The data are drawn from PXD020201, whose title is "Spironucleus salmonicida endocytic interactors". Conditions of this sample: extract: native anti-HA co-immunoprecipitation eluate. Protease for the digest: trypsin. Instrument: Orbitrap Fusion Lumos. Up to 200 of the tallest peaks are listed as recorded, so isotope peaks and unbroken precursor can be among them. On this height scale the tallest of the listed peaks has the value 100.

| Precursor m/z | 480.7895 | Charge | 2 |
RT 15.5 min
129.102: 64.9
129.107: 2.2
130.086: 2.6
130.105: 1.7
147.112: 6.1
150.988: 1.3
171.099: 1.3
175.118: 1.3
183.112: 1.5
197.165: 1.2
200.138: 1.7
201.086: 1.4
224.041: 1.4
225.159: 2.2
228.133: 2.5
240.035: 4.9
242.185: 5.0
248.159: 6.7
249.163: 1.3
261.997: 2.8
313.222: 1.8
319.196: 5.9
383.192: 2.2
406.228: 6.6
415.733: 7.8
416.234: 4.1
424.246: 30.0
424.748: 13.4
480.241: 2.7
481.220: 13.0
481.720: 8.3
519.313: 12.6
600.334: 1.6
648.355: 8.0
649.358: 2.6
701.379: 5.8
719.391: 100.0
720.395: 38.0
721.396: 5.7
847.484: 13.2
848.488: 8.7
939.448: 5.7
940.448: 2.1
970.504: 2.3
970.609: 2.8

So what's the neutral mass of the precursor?
The m/z less the proton mass (1.00728), all multiplied by 2, is 959.564 Da.

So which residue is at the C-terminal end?
It is lysine (K).

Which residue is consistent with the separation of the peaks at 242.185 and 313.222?
The observed gap, 71.037, agrees with the residue mass of alanine (A), 71.037.

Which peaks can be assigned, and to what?
147.112 y(1)+ | 248.159 y(2)+ | 319.196 y(3)+ | 406.228 y(4)+ | 519.313 y(5)+ | 648.355 y(6)+ | 719.391 y(7)+ | 847.484 y(8)+ | 424.246 y(8)++ | 242.185 b(2)+ | 313.222 b(3)+ | 129.102 y(1)-H2O+ | 130.086 y(1)-NH3+ | 701.379 y(7)-H2O+ | 415.733 y(8)-NH3++ | 225.159 b(2)-NH3+ | 200.138 KA internal | 201.086 AE internal | 130.105 y(1)-H2O+ M+1 | 249.163 y(2)+ M+1 | 416.234 y(8)-NH3++ M+1 | 424.748 y(8)++ M+1 | 649.358 y(6)+ M+1 | 720.395 y(7)+ M+1 | 721.396 y(7)+ M+2 | 848.488 y(8)+ M+1

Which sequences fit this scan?
IKAELSATK
Estimated probability: 0.99

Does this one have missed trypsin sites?
missed=1; after K2.

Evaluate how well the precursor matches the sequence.
The computed m/z is 480.7898; the error is therefore -0.7 ppm.